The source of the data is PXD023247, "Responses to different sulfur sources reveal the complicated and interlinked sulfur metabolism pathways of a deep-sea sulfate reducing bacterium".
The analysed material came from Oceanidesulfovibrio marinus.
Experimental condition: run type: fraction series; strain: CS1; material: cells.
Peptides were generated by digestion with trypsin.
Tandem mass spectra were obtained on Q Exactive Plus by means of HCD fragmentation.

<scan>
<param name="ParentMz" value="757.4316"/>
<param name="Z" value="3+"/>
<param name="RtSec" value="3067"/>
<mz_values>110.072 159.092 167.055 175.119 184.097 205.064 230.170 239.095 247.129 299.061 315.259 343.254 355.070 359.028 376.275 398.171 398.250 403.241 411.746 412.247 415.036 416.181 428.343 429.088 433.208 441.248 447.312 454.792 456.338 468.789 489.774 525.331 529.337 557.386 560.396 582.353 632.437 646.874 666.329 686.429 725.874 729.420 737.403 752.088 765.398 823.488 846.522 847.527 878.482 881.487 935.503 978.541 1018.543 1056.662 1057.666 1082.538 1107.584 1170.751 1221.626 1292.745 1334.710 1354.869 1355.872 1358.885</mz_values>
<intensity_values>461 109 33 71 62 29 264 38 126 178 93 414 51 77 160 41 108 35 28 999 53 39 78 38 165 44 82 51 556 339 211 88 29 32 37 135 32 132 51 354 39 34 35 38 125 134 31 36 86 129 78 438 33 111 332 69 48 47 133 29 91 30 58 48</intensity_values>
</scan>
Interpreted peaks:
y(1) +R	175.119
y(7)	881.487
y(7)++	441.248
y(8) +P	978.541
y(8)++	489.774
y(9) +E	1107.584
y(10) +N	1221.626
y(11) +L	1334.710
b(1) +(+229.16)-I	343.254
b(2) +I	456.338
b(3) +T	557.386
b(4) +E	686.429
b(5) +H	823.488
b(5)++	412.247
b(6)++ +L	468.789
b(7)++ +L	525.331
b(8)++ +N	582.353
b(9) +E	1292.745
b(9)++	646.874
b(14)++	935.503
b(5)-H2O++	403.241
a(1)	315.259
a(2)	428.343
H immonium	110.072
tag ion	230.170
Proposed peptide: (+229.16)-IITEHLLNEPPYYGLLR, 0.99
Modifications: a TMT 6/10/11-plex tag on the N-terminus
Calculated mass: 2269.2673 Da
Precursor error: +2.5 ppm
Share of listed intensity explained: 66%
Bond coverage: 12 of 16
Residues whose order the peaks leave open: P11-G14